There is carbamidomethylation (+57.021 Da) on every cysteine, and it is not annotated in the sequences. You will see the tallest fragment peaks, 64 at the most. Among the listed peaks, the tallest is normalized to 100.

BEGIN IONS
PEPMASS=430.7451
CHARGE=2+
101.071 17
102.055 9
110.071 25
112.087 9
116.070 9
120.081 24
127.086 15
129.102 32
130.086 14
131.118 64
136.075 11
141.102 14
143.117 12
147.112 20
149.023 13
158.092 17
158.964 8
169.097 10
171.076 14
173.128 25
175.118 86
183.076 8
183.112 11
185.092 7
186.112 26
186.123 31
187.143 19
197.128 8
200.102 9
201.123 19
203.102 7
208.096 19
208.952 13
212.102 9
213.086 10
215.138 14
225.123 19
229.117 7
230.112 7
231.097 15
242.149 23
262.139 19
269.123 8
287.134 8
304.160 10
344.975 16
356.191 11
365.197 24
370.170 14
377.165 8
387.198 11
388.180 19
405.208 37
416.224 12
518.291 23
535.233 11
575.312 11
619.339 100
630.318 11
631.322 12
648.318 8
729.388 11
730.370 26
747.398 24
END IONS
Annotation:
101.071	imm Q
102.055	imm E
112.087	imm R-17
158.092	y(1)-17
175.118	y(1)
225.123	b(2)-17
242.149	b(2)
287.134	y(2)-17
304.160	y(2)
365.197	y(6)-18(2+)
387.198	y(3)-18
388.180	y(3)-17
405.208	y(3)
518.291	y(4)
619.339	y(5)
729.388	y(6)-18
730.370	y(6)-17
747.398	y(6)
Possible identities:
#1 IQTITER: 99%
Mods: none
Molecular formula: C36H65N11O13
Calculated mass: 859.4763 Da
Mass error: -0.8 ppm
Share of listed intensity explained: 41%
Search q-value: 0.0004
Taxon: Rattus norvegicus
Observed mass: 859.476 Da

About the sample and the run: The specimen is from Rattus norvegicus. Sample details: method: nanoLC-MS/MS, data-dependent acquisition, label-free. Peptides were produced with trypsin as the protease.